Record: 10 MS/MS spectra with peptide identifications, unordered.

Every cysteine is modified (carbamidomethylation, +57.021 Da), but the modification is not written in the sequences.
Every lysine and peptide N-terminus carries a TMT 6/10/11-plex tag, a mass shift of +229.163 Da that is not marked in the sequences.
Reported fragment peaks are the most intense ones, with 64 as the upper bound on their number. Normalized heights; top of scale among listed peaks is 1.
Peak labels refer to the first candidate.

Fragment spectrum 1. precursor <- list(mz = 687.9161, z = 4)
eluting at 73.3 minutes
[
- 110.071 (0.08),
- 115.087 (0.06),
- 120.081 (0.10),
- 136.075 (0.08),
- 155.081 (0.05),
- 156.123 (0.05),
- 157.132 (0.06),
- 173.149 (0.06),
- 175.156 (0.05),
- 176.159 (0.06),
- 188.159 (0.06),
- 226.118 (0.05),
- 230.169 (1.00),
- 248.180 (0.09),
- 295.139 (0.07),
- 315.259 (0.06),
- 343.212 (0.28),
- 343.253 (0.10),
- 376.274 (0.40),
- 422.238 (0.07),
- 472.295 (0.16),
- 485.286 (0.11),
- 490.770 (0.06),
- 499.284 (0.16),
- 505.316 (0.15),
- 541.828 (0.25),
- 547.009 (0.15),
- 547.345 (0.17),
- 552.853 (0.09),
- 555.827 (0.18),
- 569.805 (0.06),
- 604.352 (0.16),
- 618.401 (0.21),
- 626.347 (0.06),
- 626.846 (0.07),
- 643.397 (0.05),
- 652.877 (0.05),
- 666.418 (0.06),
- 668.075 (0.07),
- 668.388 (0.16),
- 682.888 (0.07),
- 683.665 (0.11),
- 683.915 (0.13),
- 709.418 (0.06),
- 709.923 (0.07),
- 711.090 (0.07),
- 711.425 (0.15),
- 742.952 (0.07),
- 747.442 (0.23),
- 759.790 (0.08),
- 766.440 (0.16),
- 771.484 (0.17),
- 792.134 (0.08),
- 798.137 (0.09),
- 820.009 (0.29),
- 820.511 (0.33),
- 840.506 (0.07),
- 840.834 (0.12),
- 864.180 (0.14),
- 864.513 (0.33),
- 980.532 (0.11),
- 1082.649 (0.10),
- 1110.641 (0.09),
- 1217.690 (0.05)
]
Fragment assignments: 376.27 y1, 505.32 y2, 618.40 y3, 747.44 y4, 552.85 y5++, 666.42 y7++, 771.48 y9++, 820.01 y10++, 547.01 y10+++, 759.79 y17+++, 343.25 b1, 472.30 b2, 343.21 b4++, 499.28 b8++, 1110.64 b9, 555.83 b9++, 604.35 b10++, 652.88 b11++, 709.42 b12++, 766.44 b13++, 668.08 b15+++, 711.09 b16+++, 668.39 b4-NH3, 980.53 b8-NH3, 490.77 b8-NH3++, 315.26 a1, 1082.65 a9, 683.67 p-NH3++++, 155.08 PG internal, 226.12 PGA internal, 422.24 PPLN internal, 230.17 tag ion, 547.35 y10+++ isotope, 683.92 p-NH3++++ isotope, 709.92 b12++ isotope, 711.43 b16+++ isotope, 820.51 y10++ isotope
Best match: IEGRPGASLPPLNLKELEK
Estimated confidence: firm
Other possibilities: none found

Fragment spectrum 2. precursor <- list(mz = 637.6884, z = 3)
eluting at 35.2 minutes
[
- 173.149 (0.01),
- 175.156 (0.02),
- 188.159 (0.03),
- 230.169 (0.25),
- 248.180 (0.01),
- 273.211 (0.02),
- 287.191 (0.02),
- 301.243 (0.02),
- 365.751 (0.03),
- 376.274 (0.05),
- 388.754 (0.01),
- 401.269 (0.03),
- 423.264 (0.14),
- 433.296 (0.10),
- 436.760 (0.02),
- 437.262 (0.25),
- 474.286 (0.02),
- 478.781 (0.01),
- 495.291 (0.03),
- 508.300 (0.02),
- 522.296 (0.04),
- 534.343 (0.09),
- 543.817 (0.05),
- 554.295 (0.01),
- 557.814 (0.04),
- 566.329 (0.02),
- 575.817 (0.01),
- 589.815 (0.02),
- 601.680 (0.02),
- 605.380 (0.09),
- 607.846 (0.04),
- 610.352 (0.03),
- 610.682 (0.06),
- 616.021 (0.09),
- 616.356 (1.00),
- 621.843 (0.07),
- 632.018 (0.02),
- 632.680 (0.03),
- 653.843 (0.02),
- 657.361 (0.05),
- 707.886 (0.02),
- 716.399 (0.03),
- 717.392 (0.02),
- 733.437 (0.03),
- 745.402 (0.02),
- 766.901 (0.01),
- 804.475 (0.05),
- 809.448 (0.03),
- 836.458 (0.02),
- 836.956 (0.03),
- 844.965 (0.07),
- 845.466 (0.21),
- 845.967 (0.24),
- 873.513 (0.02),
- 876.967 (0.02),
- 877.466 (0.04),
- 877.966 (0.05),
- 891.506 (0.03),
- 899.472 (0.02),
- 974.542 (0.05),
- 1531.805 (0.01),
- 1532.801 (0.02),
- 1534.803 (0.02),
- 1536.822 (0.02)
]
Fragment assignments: 376.27 y1, 433.30 y2, 534.34 y3, 605.38 y4, 733.44 y5, 804.48 y6, 891.51 y7, 287.19 b1, 873.51 b5, 437.26 b5++, 554.30 b7++, 589.82 b8++, 653.84 b9++, 974.54 y8-CH4SO, 616.36 p-CH4SO+++, 632.02 p-NH3+++, 230.17 tag ion
Best match: GGGKDM(ox)SAQATGK
Estimated confidence: firm
Other possibilities: none found

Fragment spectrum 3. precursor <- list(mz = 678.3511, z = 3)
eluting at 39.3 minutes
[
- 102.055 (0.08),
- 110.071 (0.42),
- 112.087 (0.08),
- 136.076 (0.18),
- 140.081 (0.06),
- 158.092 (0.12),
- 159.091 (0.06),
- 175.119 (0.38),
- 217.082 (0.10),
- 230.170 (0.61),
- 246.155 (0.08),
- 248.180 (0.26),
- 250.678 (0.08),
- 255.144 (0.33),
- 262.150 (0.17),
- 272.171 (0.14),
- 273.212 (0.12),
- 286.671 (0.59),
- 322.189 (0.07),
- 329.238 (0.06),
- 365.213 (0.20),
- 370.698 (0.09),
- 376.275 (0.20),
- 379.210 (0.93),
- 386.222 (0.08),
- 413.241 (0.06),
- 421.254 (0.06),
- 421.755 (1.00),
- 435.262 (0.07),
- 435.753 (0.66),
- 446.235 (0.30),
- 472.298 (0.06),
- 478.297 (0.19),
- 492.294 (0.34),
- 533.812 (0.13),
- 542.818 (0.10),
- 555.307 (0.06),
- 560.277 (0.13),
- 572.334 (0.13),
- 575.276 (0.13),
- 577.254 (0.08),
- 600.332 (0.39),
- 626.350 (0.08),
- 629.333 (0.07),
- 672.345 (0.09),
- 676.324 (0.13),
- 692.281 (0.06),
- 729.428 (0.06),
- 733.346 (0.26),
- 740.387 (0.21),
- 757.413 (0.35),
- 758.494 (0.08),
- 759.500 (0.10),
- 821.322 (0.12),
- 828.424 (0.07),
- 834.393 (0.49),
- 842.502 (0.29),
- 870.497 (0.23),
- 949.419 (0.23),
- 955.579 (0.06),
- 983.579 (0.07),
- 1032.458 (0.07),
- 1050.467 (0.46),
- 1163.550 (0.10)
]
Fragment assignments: 175.12 y1, 272.17 y2, 446.24 y4, 575.28 y5, 676.32 y6, 733.35 y7, 834.39 y8, 949.42 y9, 1050.47 y10, 1163.55 y11, 572.33 b3, 286.67 b3++, 322.19 b4++, 757.41 b5, 379.21 b5++, 870.50 b6, 435.75 b6++, 983.58 b7, 492.29 b7++, 542.82 b8++, 600.33 b9++, 158.09 y1-NH3, 255.14 y2-NH3, 1032.46 y10-H2O, 555.31 b3-NH3, 626.35 b4-NH3, 740.39 b5-NH3, 370.70 b5-NH3++, 533.81 b8-H2O++, 842.50 a6, 672.35 p-H2O+++, 217.08 TD internal, 102.06 immonium E, 112.09 immonium R-NH3, 230.17 tag ion
Best match: RADANLLTDTGTESSPR
Estimated confidence: firm
Other possibilities: none found

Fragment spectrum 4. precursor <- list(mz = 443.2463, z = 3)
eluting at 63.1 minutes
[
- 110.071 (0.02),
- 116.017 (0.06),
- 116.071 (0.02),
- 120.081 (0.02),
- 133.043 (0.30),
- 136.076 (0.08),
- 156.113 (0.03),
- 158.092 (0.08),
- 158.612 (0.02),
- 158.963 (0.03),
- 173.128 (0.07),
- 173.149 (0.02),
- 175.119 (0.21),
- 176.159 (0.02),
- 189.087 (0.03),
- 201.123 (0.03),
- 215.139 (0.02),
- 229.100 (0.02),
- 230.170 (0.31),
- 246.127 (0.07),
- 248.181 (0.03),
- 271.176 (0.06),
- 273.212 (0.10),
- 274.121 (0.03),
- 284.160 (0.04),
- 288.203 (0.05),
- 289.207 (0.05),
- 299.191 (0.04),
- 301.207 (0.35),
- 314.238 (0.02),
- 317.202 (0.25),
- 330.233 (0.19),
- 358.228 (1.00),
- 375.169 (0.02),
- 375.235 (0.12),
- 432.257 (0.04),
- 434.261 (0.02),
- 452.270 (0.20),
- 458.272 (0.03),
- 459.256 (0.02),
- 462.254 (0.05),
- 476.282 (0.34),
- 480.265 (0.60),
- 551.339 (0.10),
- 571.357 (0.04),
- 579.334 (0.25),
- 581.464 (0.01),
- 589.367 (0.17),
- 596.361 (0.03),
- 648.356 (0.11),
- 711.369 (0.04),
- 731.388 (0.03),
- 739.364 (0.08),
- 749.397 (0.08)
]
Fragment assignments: 175.12 y1, 288.20 y2, 375.24 y3, 476.28 y4, 589.37 y5, 749.40 y6, 317.20 b1, 480.27 b2, 579.33 b3, 739.36 b4, 158.09 y1-NH3, 271.18 y2-NH3, 458.27 y4-H2O, 459.26 y4-NH3, 571.36 y5-H2O, 731.39 y6-H2O, 462.25 b2-H2O, 289.21 a1, 452.27 a2, 551.34 a3, 711.37 a4, 173.13 SL-CO internal, 189.09 TS internal, 201.12 SL internal, 215.14 LT internal, 246.13 CL-CO internal, 274.12 CL internal, 375.17 CLT internal, 133.04 immonium C(cam), 136.08 immonium Y, 230.17 tag ion
Best match: SYVCLTSLR
Estimated confidence: firm
Other possibilities: none found

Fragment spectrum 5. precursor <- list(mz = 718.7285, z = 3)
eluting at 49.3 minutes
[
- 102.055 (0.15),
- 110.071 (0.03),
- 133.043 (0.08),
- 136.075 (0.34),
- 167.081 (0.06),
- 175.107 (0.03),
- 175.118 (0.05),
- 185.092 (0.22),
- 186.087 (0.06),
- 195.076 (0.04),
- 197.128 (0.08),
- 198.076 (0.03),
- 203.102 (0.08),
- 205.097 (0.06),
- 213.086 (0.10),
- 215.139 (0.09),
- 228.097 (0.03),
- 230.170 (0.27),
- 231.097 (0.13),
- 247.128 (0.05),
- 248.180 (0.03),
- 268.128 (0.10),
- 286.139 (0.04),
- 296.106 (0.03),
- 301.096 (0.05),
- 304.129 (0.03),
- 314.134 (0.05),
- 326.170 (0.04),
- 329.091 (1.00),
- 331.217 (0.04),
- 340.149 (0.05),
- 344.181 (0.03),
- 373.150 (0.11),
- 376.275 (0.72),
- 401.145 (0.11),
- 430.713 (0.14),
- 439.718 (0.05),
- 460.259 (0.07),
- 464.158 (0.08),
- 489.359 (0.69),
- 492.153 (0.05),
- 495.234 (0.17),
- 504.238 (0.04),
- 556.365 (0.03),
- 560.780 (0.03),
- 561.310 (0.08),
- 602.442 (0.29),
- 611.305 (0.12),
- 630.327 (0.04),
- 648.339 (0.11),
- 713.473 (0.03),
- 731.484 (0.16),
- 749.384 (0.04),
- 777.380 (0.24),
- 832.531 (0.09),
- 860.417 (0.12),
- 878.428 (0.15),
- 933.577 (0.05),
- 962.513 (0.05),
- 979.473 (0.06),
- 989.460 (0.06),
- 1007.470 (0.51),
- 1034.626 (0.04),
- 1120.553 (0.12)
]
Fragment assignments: 376.28 y1, 489.36 y2, 602.44 y3, 731.48 y4, 832.53 y5, 933.58 y6, 1034.63 y7, 331.22 b1, 460.26 b2, 561.31 b3, 648.34 b4, 777.38 b5, 878.43 b6, 1007.47 b7, 1120.55 b8, 713.47 y4-H2O, 630.33 b4-H2O, 860.42 b6-H2O, 989.46 b7-H2O, 749.38 a5, 979.47 a7, 175.11 TT-CO internal, 185.09 TT-H2O internal, 197.13 IT-H2O internal, 203.10 TT internal, 213.09 ET-H2O internal, 215.14 IT internal, 231.10 ET internal, 326.17 TEI-H2O internal, 344.18 TEI internal, 102.06 immonium E, 230.17 tag ion
Best match: TETSETEITTTEIIK
Estimated confidence: firm
Other possibilities: none found

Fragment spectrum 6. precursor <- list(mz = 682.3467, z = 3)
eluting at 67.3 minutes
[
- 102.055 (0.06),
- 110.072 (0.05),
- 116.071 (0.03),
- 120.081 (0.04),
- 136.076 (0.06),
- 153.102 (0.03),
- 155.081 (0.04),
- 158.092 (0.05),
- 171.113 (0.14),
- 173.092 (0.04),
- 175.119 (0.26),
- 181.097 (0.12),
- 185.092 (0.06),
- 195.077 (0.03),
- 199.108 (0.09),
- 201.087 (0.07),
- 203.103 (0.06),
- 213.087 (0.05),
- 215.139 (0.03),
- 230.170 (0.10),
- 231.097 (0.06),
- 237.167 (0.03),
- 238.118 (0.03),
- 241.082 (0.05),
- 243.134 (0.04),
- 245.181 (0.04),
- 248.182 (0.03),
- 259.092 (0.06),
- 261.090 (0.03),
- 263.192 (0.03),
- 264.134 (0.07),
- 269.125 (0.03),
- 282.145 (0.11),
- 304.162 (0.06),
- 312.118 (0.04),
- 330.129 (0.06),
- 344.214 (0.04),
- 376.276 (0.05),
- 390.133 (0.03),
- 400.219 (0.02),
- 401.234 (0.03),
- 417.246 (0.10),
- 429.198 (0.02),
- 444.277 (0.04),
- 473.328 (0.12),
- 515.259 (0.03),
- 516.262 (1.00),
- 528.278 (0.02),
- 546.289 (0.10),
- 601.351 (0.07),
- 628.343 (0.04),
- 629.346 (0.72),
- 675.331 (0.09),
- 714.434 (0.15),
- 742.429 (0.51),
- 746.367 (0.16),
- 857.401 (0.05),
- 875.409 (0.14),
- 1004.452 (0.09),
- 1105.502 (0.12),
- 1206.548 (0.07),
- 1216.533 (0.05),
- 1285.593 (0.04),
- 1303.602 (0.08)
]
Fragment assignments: 175.12 y1, 304.16 y2, 417.25 y3, 546.29 y4, 675.33 y5, 746.37 y6, 875.41 y7, 1004.45 y8, 1105.50 y9, 1206.55 y10, 1303.60 y11, 344.21 b1, 401.23 b2, 516.26 b3, 629.35 b4, 742.43 b5, 158.09 y1-NH3, 400.22 y3-NH3, 528.28 y4-H2O, 857.40 y7-H2O, 1285.59 y11-H2O, 601.35 a4, 714.43 a5, 171.11 PT-CO internal, 173.09 EA-CO internal, 181.10 PT-H2O internal, 185.09 TT-H2O internal, 199.11 PT internal, 201.09 EA internal, 203.10 TT internal, 213.09 TE-H2O internal, 215.14 EL-CO internal, 231.10 TE internal, 241.08 EE-H2O internal, 243.13 EL internal, 259.09 EE internal, 312.12 EEA-H2O internal, 330.13 EEA internal, 429.20 PTTE internal, 102.06 immonium E, 230.17 tag ion
Best match: NGDLLPTTEEAEELER
Estimated confidence: firm
Other possibilities: none found

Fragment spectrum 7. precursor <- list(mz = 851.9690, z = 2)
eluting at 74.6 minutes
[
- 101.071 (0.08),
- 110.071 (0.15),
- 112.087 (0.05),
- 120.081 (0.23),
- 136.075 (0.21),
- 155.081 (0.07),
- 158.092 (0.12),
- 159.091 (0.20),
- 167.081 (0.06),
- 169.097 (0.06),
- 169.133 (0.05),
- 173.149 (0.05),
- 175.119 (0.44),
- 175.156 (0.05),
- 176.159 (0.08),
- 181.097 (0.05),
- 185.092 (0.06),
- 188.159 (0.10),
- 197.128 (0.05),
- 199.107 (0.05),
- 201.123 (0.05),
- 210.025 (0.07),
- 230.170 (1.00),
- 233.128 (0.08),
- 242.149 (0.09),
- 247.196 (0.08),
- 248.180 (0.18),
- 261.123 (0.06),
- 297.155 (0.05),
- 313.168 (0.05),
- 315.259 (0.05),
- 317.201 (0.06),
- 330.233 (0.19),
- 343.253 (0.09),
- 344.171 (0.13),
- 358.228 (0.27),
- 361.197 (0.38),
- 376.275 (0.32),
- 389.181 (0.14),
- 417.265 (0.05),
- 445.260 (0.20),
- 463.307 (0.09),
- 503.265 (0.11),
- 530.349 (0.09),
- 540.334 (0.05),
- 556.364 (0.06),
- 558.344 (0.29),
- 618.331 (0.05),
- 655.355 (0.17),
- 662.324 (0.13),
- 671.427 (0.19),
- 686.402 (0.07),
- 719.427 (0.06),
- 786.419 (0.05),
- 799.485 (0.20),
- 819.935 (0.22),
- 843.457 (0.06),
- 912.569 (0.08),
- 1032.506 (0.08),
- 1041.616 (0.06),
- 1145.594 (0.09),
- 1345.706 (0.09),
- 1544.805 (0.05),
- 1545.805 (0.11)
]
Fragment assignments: 175.12 y1, 361.20 y2, 662.32 y5, 1032.51 y8, 1145.59 y9, 1345.71 y11, 358.23 b1, 445.26 b2, 558.34 b3, 671.43 b4, 799.49 b5, 912.57 b6, 1041.62 b7, 158.09 y1-NH3, 344.17 y2-NH3, 540.33 b3-H2O, 330.23 a1, 417.27 a2, 530.35 a3, 843.46 p-NH3++, 201.12 SL internal, 242.15 IQ internal, 101.07 immonium Q, 112.09 immonium R-NH3, 159.09 immonium W, 230.17 tag ion
Best match: QSLIQLEATEWR
Estimated confidence: firm
Other possibilities: none found

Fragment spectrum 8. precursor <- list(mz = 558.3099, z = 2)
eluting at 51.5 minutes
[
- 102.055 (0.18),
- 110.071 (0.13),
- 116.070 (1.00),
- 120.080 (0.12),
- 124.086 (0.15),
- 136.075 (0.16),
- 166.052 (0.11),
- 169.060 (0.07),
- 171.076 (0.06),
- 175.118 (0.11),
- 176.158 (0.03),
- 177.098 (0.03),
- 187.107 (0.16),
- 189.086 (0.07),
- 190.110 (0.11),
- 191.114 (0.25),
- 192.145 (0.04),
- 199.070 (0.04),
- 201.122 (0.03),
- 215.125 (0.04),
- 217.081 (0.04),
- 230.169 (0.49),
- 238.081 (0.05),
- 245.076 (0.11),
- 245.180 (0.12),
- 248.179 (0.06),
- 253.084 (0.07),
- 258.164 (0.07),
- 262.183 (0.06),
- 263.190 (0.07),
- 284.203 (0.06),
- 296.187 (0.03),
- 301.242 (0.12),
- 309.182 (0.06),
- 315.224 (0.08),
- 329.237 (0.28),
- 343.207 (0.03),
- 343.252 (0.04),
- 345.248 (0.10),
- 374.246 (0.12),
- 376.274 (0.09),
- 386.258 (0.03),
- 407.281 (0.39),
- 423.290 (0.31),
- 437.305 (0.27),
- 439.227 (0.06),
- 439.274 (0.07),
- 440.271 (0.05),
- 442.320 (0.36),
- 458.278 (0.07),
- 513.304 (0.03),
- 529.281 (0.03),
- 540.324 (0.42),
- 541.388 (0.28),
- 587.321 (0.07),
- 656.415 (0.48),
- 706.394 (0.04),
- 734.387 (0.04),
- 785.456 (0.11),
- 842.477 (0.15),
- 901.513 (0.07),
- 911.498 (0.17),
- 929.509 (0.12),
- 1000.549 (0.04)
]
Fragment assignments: 116.07 y1, 187.11 y2, 329.24 b1, 442.32 b2, 541.39 b3, 656.42 b4, 785.46 b5, 842.48 b6, 929.51 b7, 1000.55 b8, 911.50 b7-H2O, 301.24 a1, 901.51 a7, 102.06 immonium E, 230.17 tag ion
Best match: VLVDEGSAP
Estimated confidence: firm
Other possibilities: none found

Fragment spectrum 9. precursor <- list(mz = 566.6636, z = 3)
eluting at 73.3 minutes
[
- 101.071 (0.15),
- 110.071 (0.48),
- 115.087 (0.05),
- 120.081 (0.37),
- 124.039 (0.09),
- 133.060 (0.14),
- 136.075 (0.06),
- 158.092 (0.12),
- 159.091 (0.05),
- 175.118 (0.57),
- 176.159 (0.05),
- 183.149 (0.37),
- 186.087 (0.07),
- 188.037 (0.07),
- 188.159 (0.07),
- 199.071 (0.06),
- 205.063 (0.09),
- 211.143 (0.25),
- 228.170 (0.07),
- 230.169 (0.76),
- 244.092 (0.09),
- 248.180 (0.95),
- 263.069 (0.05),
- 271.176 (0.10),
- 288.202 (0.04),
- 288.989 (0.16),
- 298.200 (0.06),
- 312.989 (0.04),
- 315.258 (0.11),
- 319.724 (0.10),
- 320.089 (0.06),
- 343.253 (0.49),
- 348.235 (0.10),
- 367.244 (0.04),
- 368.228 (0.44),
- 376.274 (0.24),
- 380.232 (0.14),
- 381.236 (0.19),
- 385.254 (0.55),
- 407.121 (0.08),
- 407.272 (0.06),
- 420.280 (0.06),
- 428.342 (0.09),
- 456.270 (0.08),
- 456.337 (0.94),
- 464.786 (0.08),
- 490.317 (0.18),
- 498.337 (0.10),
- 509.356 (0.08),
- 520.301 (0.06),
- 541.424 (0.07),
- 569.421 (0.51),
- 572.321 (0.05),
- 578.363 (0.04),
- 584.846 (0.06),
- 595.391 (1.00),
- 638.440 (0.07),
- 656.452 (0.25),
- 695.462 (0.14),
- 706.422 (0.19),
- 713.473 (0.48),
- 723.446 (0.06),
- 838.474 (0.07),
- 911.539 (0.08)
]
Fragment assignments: 175.12 y1, 288.20 y2, 385.25 y3, 498.34 y4, 595.39 y5, 298.20 y5++, 723.45 y6, 838.47 y7, 343.25 b1, 456.34 b2, 569.42 b3, 656.45 b4, 713.47 b5, 158.09 y1-NH3, 271.18 y2-NH3, 367.24 y3-H2O, 368.23 y3-NH3, 578.36 y5-NH3, 706.42 y6-NH3, 638.44 b4-H2O, 695.46 b5-H2O, 911.54 b7-CH4SO, 315.26 a1, 428.34 a2, 541.42 a3, 183.15 PL-CO internal, 205.06 GM(ox) internal, 211.14 PL internal, 244.09 DQ internal, 263.07 M(ox)D internal, 320.09 GM(ox)D internal, 407.12 SGM(ox)D internal, 101.07 immonium Q, 230.17 tag ion
Best match: LLISGM(ox)DQPLPLR
Estimated confidence: firm
Other possibilities: none found

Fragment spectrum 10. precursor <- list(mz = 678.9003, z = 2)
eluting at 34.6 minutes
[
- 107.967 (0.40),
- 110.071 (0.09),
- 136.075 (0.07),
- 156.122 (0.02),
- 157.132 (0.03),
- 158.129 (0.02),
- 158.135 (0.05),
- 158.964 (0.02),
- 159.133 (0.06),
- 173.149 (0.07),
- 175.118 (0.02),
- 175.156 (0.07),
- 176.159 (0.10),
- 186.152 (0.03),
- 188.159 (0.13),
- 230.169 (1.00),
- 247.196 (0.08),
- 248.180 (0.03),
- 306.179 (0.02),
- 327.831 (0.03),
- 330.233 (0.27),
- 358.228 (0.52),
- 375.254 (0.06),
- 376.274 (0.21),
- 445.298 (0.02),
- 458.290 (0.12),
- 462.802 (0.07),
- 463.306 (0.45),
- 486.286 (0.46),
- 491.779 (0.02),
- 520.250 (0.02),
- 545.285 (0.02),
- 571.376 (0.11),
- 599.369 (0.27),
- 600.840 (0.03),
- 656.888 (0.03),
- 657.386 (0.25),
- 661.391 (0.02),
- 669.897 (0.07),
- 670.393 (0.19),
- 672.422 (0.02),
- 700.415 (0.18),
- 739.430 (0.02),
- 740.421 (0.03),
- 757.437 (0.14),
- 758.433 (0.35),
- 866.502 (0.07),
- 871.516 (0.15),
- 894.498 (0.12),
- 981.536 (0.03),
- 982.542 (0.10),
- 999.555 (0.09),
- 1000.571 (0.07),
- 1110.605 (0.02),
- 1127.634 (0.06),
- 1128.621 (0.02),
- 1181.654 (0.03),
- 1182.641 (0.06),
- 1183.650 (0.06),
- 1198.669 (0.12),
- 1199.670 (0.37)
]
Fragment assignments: 376.27 y1, 463.31 y2, 657.39 y4, 758.43 y5, 871.52 y6, 358.23 b1, 486.29 b2, 599.37 b3, 700.42 b4, 757.44 b5, 894.50 b6, 981.54 b7, 445.30 y2-H2O, 982.54 y7-NH3, 491.78 y7-NH3++, 739.43 b5-H2O, 330.23 a1, 458.29 a2, 571.38 a3, 672.42 a4, 866.50 a6, 669.90 p-H2O++, 670.39 p-NH3++, 110.07 immonium H, 230.17 tag ion
Best match: QQLTGHSK
Estimated confidence: firm
Other possibilities: none found

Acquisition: This sample is of Mus musculus origin. Affinity purification of biotin-tagged PI3K p110δ from primary mouse CD4+ T cells, compared with control purifications from BirA-only mice, identifies the p110δ interactome. Purifications from unstimulated and TCR-stimulated cells were compared, and the interactome of naïve CD4+ T cells was compared with that of IL-2-expanded T cell blasts. Three independent experiments were TMT10plex-labelled and pooled. Sample conditions: material: CD4+ T cell blasts; extract: streptavidin affinity purification; mixed: p110δ-AviTag vs control pull-down, unstimulated vs TCR-stimulated. Peptides were produced with trypsin as the protease. Instrument: Q Exactive Plus, HCD.